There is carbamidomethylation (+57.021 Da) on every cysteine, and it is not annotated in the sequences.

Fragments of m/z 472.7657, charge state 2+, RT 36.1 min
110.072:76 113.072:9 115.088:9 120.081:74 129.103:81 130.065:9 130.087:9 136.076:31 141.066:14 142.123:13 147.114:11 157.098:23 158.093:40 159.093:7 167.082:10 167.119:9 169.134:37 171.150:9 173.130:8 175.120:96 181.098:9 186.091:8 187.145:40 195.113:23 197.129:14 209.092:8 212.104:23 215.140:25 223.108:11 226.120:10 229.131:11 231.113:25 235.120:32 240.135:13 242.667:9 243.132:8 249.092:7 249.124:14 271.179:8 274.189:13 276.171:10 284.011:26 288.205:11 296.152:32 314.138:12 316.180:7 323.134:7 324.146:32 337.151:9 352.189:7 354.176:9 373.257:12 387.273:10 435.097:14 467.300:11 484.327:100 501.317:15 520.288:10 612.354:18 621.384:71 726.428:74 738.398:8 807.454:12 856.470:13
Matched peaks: 175.120 y1 +R | 288.205 y2 +L | 387.273 y3 +V | 484.327 y4 +P | 242.667 y4++ | 621.384 y5 +H | 807.454 y6 +W | 324.146 b2 +HW | 158.093 y1-NH3 | 271.179 y2-NH3 | 467.300 y4-NH3 | 296.152 a2 | 110.072 imm. H | 159.093 imm. W
Best match: HWHPVLR
Confidence: confident, 99%
Mods: none
Elemental formula: C45H65N15O8
Precursor error: +3.0 ppm
Intensity explained: 36%
Protein match: Alpha-ketoglutarate-dependent dioxygenase alkB homolog 3 (ALKBH3, Q96Q83)
Organism: Homo sapiens
Observed mass: 943.517 Da
Residues whose order the peaks leave open: none

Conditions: Derived from Homo sapiens. Frag. method: HCD.